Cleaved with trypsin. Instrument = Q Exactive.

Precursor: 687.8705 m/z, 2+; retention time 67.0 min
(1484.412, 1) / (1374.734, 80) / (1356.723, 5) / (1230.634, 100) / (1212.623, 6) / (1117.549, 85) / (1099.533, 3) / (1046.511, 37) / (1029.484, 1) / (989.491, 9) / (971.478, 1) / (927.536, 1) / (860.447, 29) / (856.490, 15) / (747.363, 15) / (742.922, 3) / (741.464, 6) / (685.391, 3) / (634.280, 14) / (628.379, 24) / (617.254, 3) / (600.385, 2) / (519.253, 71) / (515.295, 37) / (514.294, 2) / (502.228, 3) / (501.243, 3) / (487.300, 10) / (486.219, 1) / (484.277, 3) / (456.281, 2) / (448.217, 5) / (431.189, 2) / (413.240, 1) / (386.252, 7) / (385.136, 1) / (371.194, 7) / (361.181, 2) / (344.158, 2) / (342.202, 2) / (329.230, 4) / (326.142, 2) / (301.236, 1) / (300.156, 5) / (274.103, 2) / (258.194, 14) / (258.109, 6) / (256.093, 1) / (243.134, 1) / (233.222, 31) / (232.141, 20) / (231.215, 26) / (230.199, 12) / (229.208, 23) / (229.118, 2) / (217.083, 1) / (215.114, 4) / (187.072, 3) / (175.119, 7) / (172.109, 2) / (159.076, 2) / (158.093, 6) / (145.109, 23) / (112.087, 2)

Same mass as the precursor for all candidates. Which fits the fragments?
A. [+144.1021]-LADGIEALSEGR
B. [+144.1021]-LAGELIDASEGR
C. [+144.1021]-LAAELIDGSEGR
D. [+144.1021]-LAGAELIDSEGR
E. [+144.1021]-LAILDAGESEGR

Result: B, [+144.1021]-LAGELIDASEGR.

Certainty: 99%
What each peak is:
* 112.09 = R-NH3 immonium
* 145.11 = intact tag
* 158.09 = y(1)-NH3
* 159.08 = int. AS
* 175.12 = y(1)
* 187.07 = int. GE
* 215.11 = y(2)-NH3
* 217.08 = int. SE
* 229.12 = int. ID
* 230.20 = a(1)
* 232.14 = y(2)
* 243.13 = int. EL
* 256.09 = int. DAS-H2O
* 258.11 = int. AGE
* 258.19 = b(1)
* 274.10 = int. DAS
* 300.16 = int. GEL
* 301.24 = a(2)
* 329.23 = b(2)
* 342.20 = int. LID
* 344.16 = y(3)-NH3
* 361.18 = y(3)
* 371.19 = int. AGEL
* 386.25 = b(3)
* 413.24 = int. GELI
* 431.19 = y(4)-NH3
* 448.22 = y(4)
* 487.30 = a(4)
* 501.24 = y(5)-H2O
* 502.23 = y(5)-NH3
* 515.30 = b(4)
* 519.25 = y(5)
* 600.39 = a(5)
* 617.25 = y(6)-NH3
* 628.38 = b(5)
* 634.28 = y(6)
* 741.46 = b(6)
* 747.36 = y(7)
* 856.49 = b(7)
* 860.45 = y(8)
* 927.54 = b(8)
* 971.48 = y(9)-H2O
* 989.49 = y(9)
* 1029.48 = y(10)-NH3
* 1046.51 = y(10)
* 1099.53 = y(11)-H2O
* 1117.55 = y(11)
* 1374.73 = precursor